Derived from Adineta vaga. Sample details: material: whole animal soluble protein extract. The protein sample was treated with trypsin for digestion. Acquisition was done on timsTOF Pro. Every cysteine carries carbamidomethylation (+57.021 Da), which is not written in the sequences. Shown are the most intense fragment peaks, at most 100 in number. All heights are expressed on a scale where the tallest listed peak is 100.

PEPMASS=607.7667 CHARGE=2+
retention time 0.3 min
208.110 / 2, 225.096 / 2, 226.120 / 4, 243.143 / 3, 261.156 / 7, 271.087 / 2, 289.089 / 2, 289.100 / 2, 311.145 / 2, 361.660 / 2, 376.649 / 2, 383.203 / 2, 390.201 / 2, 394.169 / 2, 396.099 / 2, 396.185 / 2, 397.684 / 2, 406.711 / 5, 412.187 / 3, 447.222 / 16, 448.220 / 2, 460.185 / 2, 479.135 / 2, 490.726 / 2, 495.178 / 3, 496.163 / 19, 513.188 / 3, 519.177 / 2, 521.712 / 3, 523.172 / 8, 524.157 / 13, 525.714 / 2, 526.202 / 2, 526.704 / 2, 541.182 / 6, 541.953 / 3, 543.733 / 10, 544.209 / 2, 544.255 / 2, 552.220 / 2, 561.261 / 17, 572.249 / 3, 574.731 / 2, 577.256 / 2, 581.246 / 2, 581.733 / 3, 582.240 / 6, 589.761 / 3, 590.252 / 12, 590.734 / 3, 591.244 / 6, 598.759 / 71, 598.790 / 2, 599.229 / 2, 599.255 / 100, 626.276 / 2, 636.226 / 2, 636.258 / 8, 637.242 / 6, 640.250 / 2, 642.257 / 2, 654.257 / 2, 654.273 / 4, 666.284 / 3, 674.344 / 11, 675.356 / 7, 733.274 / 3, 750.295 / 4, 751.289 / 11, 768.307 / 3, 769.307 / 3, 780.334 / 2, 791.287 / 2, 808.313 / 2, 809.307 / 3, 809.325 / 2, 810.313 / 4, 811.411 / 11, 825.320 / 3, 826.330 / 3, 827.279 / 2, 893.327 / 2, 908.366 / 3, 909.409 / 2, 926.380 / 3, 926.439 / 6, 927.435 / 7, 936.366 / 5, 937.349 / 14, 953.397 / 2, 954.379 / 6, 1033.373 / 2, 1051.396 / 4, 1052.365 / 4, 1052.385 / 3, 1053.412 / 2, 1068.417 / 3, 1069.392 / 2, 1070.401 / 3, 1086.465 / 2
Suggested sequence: QCDHLNGENK
Est. probability: 0.99
Error: +3.5 ppm
Cleavages seen: 9 of 9
Order not shown by the fragments: none
Fragment assignments:
261.16	y2
390.20	y3
447.22	y4
561.26	y5
674.34	y6
811.41	y7
926.44	y8
1086.47	y9
543.73	y9^2+
289.10	b2
541.18	b4
654.27	b5
768.31	b6
825.32	b7
954.38	b8
1068.42	b9
909.41	y8-17
271.09	b2-18
523.17	b4-18
524.16	b4-17
636.26	b5-18
637.24	b5-17
750.30	b6-18
751.29	b6-17
808.31	b7-17
936.37	b8-18
937.35	b8-17
1051.40	b9-17
525.71	b9-18^2+
526.20	b9-17^2+
513.19	a4
626.28	a5
926.38	a8
598.76	precursor-18^2+
599.26	precursor-17^2+
526.70	b9-17^2+ isotope
927.44	y8 isotope